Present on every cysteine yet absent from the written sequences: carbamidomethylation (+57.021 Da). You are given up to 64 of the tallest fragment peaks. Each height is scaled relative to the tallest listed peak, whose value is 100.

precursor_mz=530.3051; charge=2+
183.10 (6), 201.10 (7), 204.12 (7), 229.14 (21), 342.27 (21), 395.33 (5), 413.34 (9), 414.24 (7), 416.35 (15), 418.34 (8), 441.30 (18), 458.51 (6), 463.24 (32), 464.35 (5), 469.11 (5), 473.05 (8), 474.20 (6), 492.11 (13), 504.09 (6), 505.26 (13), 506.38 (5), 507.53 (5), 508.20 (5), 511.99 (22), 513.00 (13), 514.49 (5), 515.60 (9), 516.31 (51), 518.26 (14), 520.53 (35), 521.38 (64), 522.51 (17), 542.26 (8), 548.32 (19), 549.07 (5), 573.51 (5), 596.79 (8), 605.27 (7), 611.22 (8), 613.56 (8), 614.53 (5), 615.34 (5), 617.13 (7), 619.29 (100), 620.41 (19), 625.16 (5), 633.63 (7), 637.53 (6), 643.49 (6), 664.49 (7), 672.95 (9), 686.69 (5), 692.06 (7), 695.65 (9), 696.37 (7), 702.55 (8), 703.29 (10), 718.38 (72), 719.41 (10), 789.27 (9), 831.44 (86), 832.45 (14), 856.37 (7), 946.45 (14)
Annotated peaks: y2 (204.12); y4 (418.34); y5 (505.26); y6 (619.29); y7 (718.38); y8 (831.44); y8++ (416.35); y9 (946.45); b2 (229.14); b3 (342.27); b4 (441.30); b8 (856.37); a2 (201.10); a4 (413.34); precursor-H2O++ (521.38); y5 isotope (506.38); y6 isotope (620.41); y7 isotope (719.41); y8 isotope (832.45)
Best candidate: IDIVNSTLGK
P(correct): 99%
Calculated monoisotopic mass: 1058.5972 Da; Error: -1.4 ppm; Bonds covered: 7 of 9; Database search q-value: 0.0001; Residues whose order the peaks leave open: T7-L8, G9-K10

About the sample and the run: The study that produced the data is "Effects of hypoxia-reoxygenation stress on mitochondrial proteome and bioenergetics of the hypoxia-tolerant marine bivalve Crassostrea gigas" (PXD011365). Biological source: Magallana gigas. Sample details: material: gill mitochondria; extract: phosphoprotein-enriched mitochondrial proteins. Cleavage enzyme: trypsin. Low-resolution MS/MS; allow 0.5 m/z on fragment masses.